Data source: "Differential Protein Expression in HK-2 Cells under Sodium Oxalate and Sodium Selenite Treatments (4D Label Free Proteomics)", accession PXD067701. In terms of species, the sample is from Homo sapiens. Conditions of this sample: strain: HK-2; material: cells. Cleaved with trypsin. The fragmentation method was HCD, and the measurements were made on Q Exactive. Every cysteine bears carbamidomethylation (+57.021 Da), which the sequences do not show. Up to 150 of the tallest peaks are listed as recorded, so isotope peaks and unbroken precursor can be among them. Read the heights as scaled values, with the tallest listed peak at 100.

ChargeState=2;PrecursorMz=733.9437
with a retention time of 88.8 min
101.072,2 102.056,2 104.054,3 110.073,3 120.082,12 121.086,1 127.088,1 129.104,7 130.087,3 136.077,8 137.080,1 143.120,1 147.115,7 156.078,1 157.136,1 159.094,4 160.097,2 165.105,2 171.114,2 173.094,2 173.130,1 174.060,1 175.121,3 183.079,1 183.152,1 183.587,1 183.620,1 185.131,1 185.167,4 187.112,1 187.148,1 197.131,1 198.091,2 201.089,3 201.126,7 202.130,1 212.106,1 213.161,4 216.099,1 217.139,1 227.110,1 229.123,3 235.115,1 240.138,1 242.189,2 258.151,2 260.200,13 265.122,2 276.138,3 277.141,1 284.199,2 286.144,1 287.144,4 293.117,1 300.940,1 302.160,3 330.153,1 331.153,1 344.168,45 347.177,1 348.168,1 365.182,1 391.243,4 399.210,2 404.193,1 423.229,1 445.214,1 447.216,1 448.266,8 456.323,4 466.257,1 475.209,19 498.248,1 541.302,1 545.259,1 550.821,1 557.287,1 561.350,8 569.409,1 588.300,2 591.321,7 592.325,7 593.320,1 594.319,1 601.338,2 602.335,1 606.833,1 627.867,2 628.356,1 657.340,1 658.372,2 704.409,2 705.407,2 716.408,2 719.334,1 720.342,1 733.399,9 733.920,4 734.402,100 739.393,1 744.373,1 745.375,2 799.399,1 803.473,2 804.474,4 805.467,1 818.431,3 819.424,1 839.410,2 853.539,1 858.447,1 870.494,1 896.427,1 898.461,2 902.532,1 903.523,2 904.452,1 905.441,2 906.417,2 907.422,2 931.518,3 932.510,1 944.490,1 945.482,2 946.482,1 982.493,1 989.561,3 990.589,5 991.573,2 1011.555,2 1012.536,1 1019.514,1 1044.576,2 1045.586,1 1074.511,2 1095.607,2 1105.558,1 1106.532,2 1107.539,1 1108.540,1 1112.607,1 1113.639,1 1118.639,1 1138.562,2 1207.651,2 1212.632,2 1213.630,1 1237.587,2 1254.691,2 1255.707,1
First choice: LVAAMQHFLPVLK
Confidence: very high, 99%
Calculated mass: 1465.8479 Da | Cleavages seen: 7 of 12 | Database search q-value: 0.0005 | Protein match: Importin-7 (IPO7, O95373) | Residues: 170-182 | Termini: one end was not made by the enzyme | Order not fixed by the main ion series: L1-V2, A4-Q6, H7-F8, P10-V11
Fragment assignments:
| m/z | ion |
|---|---|
| 101.07 | imm. Q |
| 104.05 | imm. M |
| 110.07 | imm. H |
| 120.08 | imm. F |
| 121.09 | imm. F iso1 |
| 129.10 | y1-H2O |
| 130.09 | y1-NH3 |
| 147.12 | y1 |
| 185.17 | a2 |
| 213.16 | b2 |
| 242.19 | y2-H2O |
| 260.20 | y2 |
| 284.20 | b3 |
| 456.32 | y4 |
| 569.41 | y5 |
| 627.87 | y11 2+ |
| 853.54 | y7 |
| 898.46 | b8 |
| 1011.56 | b9 |
| 1095.61 | y9-NH3 |
| 1207.65 | b11 |
| 1254.69 | y11 |